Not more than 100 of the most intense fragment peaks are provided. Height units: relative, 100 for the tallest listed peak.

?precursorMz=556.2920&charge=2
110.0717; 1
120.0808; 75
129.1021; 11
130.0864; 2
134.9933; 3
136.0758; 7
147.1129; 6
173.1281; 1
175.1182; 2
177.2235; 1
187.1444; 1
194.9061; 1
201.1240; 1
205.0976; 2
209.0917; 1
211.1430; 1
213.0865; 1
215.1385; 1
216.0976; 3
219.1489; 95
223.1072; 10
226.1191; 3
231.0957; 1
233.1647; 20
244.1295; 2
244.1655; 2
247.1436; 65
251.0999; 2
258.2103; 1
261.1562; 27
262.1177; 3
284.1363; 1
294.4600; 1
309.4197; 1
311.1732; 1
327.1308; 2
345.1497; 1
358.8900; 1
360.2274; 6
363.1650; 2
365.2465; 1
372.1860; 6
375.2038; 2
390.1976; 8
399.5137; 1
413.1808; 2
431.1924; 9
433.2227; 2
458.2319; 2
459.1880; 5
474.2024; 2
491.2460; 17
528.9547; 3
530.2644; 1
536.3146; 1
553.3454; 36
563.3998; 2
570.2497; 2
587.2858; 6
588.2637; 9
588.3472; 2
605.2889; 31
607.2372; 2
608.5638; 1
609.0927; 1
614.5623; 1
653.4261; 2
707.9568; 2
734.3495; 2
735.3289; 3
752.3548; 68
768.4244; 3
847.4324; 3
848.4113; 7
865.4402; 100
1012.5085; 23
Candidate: VFLFNTENK 99%
Formula: C52H78N12O15 | Intensity explained: 78% | Cleavages seen: 8 of 8 | Protein: Isopentenyl-diphosphate Delta-isomerase 1 (IDI1, Q13907) | Residues: 56-64 | Taxon: Homo sapiens | Precursor neutral mass: 1110.569 Da
Peak identities: 120.0808: immonium F, 129.1021: y1-H2O, 130.0864: y1-NH3, 147.1129: y1, 213.0865: internal TE-H2O, 216.0976: internal NT, 219.1489: a2, 231.0957: internal TE, 244.1295: y2-NH3, 247.1436: b2, 261.1562: y2, 262.1177: internal FN, 360.2274: b3, 363.1650: internal FNT, 372.1860: y3-H2O, 375.2038: internal LFN, 390.1976: y3, 433.2227: y7^2, 491.2460: y4, 588.2637: y5-NH3, 605.2889: y5, 734.3495: y6-H2O, 735.3289: y6-NH3, 752.3548: y6, 847.4324: y7-H2O, 848.4113: y7-NH3, 865.4402: y7, 1012.5085: y8

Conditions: The analysed material came from Homo sapiens. Which fragmentation method? HCD.